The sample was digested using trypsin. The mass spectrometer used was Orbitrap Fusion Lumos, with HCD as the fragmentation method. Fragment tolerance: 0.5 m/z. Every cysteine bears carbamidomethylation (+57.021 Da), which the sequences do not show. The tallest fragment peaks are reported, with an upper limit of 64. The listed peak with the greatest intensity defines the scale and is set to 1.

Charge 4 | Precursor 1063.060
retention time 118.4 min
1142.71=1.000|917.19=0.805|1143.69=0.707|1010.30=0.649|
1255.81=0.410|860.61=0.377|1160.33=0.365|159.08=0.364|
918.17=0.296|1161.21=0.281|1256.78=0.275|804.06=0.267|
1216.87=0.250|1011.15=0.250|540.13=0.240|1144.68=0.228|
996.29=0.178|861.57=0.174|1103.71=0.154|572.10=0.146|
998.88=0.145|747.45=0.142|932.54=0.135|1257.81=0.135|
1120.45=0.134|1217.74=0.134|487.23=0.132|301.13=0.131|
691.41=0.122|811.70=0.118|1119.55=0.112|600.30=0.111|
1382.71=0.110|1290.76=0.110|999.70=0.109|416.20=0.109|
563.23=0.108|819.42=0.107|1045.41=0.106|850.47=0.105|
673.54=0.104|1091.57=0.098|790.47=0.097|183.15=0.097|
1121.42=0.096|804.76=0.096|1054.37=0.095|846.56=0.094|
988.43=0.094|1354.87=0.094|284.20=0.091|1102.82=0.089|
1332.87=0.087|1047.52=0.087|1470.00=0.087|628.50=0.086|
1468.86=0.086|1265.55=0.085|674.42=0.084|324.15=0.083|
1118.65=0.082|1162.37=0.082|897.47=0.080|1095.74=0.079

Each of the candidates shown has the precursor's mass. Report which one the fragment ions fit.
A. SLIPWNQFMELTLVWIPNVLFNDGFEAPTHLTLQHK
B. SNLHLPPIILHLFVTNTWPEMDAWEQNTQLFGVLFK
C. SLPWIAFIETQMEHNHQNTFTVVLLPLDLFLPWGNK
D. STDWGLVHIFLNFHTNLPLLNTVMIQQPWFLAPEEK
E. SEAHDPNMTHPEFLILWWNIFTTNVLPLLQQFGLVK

E = SEAHDPNMTHPEFLILWWNIFTTNVLPLLQQFGLVK. Count the b and y ions that match: 1 for A, 4 for B, 6 for C, 11 for D and 28 for E.

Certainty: 0.99
Explained peaks:
imm(W) 159.08
y4 416.20
b5 540.13
y5 563.23
y10^2 572.10
y11^2 628.50
y6 691.41
b13^2 747.45
b14^2 804.06
b20^3 811.70
y7 819.42
b15^2 or b21^3 860.61
b16^2 917.19
y8 932.54
b17^2 1010.30
b10 1120.45
b10 iso1 1121.42
y10 1142.71
y10 iso1 1143.69
b19^2 1160.33
b20^2 1216.87
y11 1255.81
y11 iso1 1256.78
y12 1354.87
y13 1468.86
y13 iso1 1470.00